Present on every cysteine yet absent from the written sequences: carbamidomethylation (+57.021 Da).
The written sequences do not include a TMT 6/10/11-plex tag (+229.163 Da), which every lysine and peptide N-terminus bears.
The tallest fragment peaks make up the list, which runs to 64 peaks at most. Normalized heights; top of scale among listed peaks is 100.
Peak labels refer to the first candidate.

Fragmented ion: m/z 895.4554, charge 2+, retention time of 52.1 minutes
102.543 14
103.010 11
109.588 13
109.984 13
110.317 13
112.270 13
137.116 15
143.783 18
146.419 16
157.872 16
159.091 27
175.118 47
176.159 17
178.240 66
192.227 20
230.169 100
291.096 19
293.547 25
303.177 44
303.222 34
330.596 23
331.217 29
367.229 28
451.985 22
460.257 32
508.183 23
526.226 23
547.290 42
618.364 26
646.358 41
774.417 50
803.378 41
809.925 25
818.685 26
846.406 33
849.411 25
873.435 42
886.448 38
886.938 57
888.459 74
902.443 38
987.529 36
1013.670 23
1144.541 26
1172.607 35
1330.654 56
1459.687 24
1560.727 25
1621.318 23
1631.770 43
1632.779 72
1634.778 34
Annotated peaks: 159.091 = imm. W, 175.118 = y1, 230.169 = intact tag, 303.177 = y2, 303.222 = a1, 331.217 = b1, 460.257 = b2, 547.290 = b3, 618.364 = a4, 646.358 = b4, 774.417 = b5, 803.378 = y6, 886.448 = prec-H2O 2+, 886.938 = prec-NH3 2+, 888.459 = b6, 902.443 = y7, 987.529 = b7, 1144.541 = y9, 1172.607 = b9, 1330.654 = y11, 1459.687 = y12
Sequences that fit:
1. TESVQNVGQWEQR (prob. 99%)
Calculated monoisotopic mass: 1788.8958 Da | Error: +0.3 ppm | Bond coverage: 10 of 12

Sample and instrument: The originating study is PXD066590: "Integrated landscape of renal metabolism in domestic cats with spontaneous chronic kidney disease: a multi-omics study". Sampled organism(s): Felis catus. Sample details: material: kidney cortex. Protein digestion was performed with trypsin. Analysis was carried out on Orbitrap Fusion Lumos.